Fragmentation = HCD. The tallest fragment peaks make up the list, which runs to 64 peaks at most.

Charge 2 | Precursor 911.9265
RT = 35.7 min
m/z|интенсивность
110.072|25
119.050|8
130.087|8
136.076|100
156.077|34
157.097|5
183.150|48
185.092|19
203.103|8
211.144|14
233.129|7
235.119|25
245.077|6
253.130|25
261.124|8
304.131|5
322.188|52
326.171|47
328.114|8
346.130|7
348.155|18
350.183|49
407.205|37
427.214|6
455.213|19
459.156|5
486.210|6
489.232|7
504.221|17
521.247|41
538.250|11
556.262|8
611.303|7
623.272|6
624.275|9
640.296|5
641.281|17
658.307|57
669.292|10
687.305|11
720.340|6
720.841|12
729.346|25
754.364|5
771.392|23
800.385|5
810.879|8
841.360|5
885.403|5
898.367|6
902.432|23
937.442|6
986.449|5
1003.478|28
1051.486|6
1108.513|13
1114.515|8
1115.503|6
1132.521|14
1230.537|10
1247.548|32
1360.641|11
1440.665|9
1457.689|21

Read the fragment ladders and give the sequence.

Since the precursor at m/z 911.9265 has charge 2+, its neutral mass is 1821.838 Da.

From a start of water plus a proton (19.018), the y ions read from the C-terminal end:
y1 156.077: +137.059 = H
y2 253.130: +97.053 = P
y3 350.183: +97.053 = P
y4 407.205: +57.022 = G
y5 521.247: +114.042 = N
y6 658.307: +137.060 = H
y7 771.392: +113.085 = L/I
y8 902.432: +131.040 = M
y9 1003.478: +101.046 = T
y10 1132.521: +129.043 = E
y11 1247.548: +115.027 = D
y12 1360.641: +113.093 = L/I
y13 1457.689: +97.048 = P
Intact peptide (MH+) less the final y ion: 365.16 = a stretch of undetermined residues

What the steps support is <365.16>PLDETMLHNGPPH; they leave the rest open. Mass does not tell L from I, so L stands for either.

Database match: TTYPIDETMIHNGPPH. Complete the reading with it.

365.16 Da is TTY, whose residues add up to 365.159.
Peptide mass: 1821.836 Da (calculated).

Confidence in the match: 99%
Fragment assignments:
- 156.077: y1
- 253.130: y2
- 350.183: y3
- 407.205: y4
- 521.247: y5
- 658.307: y6
- 771.392: y7
- 902.432: y8
- 1003.478: y9
- 1132.521: y10
- 1247.548: y11
- 624.275: y11(2+)
- 1360.641: y12
- 1457.689: y13
- 729.346: y13(2+)
- 810.879: y14(2+)
- 203.103: b2
- 235.119: y2-H2O
- 504.221: y5-NH3
- 641.281: y6-NH3
- 754.364: y7-NH3
- 885.403: y8-NH3
- 986.449: y9-NH3
- 1114.515: y10-H2O
- 1115.503: y10-NH3
- 1440.665: y13-NH3
- 720.340: y13-H2O(2+)
- 720.841: y13-NH3(2+)
- 185.092: b2-H2O
- 348.155: b3-H2O
- 183.150: internal-PI-CO
- 211.144: internal-PI
- 233.129: internal-YP-CO
- 245.077: internal-DE
- 261.124: internal-YP
- 326.171: internal-PID
- 455.213: internal-PIDE
- 489.232: internal-YPID
- 556.262: internal-PIDET
- 687.305: internal-PIDETM
- 110.072: imm H
- 136.076: imm Y